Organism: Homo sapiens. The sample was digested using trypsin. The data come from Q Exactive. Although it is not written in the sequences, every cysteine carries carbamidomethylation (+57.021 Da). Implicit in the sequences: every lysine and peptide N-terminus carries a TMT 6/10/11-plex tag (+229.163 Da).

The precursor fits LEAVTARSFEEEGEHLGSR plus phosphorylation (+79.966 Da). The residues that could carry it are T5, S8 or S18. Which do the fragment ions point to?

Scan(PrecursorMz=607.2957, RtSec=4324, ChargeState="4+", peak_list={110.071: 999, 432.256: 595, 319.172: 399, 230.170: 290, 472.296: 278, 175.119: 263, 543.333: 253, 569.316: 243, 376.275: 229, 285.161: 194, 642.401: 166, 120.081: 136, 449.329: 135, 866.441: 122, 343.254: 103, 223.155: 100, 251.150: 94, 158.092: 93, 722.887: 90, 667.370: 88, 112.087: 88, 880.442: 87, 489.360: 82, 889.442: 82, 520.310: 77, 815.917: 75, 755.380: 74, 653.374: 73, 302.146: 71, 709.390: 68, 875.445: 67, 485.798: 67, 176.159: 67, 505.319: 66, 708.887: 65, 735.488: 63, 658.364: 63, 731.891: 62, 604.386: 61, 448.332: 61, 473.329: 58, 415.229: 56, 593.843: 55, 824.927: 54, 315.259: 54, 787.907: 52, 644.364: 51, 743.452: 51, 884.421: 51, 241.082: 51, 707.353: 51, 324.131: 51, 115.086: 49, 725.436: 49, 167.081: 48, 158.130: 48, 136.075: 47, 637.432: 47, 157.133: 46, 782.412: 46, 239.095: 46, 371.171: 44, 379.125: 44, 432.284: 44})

Modified at S8: LEAVTARS(ph)FEEEGEHLGSR. It is S8, and not T5, that fits b7++ at 485.798 and b5+ at 743.452. Placement on S8 fits y3+ at 319.172, y4+ at 432.256 and y5+ at 569.316; placement on S18 does not.

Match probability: 0.95
Marked peaks: 175.119 [y1+], 319.172 [y3+], 432.256 [y4+], 569.316 [y5+], 285.161 [y5++], 755.380 [y7+], 884.421 [y8+], 343.254 [b1+], 472.296 [b2+], 543.333 [b3+], 642.401 [b4+], 743.452 [b5+], 485.798 [b7++], 707.353 [b10++], 158.092 [y1-NH3+], 302.146 [y3-NH3+], 415.229 [y4-NH3+], 725.436 [b5-H2O+], 520.310 [b8-H3PO4++], 593.843 [b9-H3PO4++], 658.364 [b10-H3PO4++], 722.887 [b11-H3PO4++], 815.917 [b13-H3PO4++], 880.442 [b14-H3PO4++], 315.259 [a1+], 223.155 [HL-CO internal], 251.150 [HL internal], 324.131 [GEH internal], 110.071 [imm(H)], 112.087 [imm(R-NH3)], 120.081 [imm(F)], 230.170 [whole tag]